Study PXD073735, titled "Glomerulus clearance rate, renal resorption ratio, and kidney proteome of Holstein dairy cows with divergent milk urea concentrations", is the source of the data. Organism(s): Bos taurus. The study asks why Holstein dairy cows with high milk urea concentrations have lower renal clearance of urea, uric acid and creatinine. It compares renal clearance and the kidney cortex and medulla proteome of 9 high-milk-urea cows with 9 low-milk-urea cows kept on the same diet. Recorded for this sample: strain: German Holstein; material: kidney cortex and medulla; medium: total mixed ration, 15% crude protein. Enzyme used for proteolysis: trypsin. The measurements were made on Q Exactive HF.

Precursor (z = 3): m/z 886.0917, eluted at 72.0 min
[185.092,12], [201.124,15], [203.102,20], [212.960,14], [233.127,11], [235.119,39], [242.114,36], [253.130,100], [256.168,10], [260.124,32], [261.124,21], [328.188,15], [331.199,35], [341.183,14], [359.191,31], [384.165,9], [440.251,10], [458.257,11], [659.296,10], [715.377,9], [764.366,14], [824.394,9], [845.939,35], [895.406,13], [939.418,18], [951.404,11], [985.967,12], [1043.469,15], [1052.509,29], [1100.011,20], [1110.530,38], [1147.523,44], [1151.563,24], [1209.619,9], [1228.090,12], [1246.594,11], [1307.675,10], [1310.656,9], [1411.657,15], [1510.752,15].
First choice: TTGVVLDSGDGVTHAVPVYEGFAMPH
P(correct): 90%
Modifications: none
Chemical formula: C118H178N30O38S
Theoretical neutral mass: 2655.2639 Da
Precursor error: -4.0 ppm
Explained intensity: 62%
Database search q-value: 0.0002
Observed mass: 2655.253 Da
Specificity: one end was not made by the enzyme
Residues the ladder does not order: S8-A15, P17-V18, Y19-E20, G21-A23, P25-H26
Identified fragments: y(2) 253.130, y(10) 1147.523, y(2)-H2O 235.119, b(3)-H2O 242.114, a(4) 331.199, b(3) 260.124, b(4) 359.191, y(21)++ 1100.011, b(2) 203.102, y(20)++ 1043.469, internal VLD 328.188, internal VT 201.124, b(4)-H2O 341.183, y(19)++ 985.967, b(2)-H2O 185.092, y(11) 1246.594, b(5) 458.257, y(8) 951.404, b(5)-H2O 440.251, y(6) 659.296, internal GVV 256.168, y(3) 384.165